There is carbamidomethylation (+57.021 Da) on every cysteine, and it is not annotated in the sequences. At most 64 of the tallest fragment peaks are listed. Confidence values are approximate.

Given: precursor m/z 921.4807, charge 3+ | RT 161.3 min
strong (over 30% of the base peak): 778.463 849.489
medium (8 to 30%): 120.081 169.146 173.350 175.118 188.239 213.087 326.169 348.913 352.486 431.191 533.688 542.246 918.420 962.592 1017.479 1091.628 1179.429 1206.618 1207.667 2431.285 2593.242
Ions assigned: immonium F 120.081, y1 175.118, b2 213.087, internal LPD 326.169, b4 431.191, internal PDLTD 542.246, y6 778.463, y7 849.489, b9 918.420, y8 962.592, b10 1017.479, y9 1091.628
Sequences that fit: {"DPAFLSSEAVLPDLTDELAPVFFLR": "90%"}
Mods: none | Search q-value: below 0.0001 | From protein: DnaJ homolog subfamily C member 16 (Dnajc16, Q80TN4)

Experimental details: The material is from Mus musculus. Conditions of this sample: strain: E14 embryonic stem cells; material: nuclear extract; genotype: endogenous N-terminal FLAG-HA-tagged Kat6b; treatment: FLAG affinity purification, bait KAT6B; extract: anti-FLAG pull-down eluate, in-gel trypsin digest. Protease for the digest: trypsin. Spectra from Orbitrap Fusion Lumos, fragmentation method HCD.